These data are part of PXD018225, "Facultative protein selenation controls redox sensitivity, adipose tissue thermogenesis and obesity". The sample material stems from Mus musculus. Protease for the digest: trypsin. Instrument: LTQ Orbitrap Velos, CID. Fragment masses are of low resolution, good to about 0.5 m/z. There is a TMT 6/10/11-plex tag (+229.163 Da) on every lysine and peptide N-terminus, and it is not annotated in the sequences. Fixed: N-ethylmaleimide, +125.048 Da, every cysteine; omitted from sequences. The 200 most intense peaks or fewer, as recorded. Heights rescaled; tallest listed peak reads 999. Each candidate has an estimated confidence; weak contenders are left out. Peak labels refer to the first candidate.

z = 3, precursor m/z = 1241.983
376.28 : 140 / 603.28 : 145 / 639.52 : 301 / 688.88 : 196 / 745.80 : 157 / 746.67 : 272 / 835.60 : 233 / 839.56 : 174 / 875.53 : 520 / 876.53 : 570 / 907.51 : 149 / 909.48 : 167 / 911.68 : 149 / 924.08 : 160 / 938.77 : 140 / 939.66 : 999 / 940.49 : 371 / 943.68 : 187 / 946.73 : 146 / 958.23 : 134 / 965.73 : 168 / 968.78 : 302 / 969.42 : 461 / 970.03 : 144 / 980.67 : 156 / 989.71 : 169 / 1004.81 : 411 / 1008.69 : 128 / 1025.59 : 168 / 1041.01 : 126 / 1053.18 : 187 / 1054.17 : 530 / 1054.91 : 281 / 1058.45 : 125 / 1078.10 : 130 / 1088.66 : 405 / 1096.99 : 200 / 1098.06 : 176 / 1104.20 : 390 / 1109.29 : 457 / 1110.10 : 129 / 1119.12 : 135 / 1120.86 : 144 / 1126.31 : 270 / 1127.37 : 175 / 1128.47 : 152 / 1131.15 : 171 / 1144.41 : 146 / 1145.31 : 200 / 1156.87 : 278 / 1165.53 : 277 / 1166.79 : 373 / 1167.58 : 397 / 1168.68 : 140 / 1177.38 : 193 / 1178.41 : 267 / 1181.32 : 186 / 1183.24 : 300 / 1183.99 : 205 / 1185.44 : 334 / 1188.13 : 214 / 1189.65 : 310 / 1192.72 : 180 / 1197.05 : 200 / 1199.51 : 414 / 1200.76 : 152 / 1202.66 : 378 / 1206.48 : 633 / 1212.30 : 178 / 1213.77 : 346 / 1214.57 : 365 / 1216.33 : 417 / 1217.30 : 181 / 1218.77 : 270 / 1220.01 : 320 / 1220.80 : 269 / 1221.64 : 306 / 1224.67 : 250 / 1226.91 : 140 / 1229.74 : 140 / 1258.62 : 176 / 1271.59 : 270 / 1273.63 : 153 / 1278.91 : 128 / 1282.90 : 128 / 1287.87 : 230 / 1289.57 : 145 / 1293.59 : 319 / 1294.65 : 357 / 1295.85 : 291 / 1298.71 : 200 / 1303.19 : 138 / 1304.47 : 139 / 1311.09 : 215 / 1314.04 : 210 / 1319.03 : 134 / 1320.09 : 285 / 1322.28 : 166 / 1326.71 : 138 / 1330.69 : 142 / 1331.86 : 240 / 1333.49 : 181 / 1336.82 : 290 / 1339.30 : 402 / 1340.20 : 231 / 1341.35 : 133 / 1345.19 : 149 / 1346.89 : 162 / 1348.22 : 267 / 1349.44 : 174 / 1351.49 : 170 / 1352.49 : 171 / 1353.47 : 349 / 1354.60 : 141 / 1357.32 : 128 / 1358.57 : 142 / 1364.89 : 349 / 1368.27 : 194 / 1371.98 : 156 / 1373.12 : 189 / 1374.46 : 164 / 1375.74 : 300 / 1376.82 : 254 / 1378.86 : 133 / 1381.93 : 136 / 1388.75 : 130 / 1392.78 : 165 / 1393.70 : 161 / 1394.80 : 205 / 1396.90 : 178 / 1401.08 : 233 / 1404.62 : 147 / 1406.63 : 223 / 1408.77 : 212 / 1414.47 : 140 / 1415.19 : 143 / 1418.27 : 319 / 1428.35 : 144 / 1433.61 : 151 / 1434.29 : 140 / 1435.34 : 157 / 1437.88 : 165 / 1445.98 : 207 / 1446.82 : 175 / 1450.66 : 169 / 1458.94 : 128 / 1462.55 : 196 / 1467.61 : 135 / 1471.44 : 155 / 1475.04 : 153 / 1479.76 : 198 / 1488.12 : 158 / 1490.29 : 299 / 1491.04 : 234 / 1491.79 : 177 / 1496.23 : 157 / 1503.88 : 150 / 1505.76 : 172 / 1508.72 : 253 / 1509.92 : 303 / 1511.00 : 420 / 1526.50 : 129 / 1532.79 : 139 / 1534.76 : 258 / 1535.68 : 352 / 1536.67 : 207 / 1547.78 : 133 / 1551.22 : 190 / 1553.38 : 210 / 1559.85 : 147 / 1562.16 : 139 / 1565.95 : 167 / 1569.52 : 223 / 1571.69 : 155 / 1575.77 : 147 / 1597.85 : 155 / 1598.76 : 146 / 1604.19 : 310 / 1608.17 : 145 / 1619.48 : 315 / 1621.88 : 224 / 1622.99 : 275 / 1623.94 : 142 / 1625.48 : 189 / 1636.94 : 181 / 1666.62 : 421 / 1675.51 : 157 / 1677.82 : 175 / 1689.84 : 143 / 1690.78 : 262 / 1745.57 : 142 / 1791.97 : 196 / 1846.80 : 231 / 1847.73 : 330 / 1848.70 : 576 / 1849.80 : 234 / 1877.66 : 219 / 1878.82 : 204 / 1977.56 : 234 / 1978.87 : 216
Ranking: no confident match
Measured neutral mass: 3722.927 Da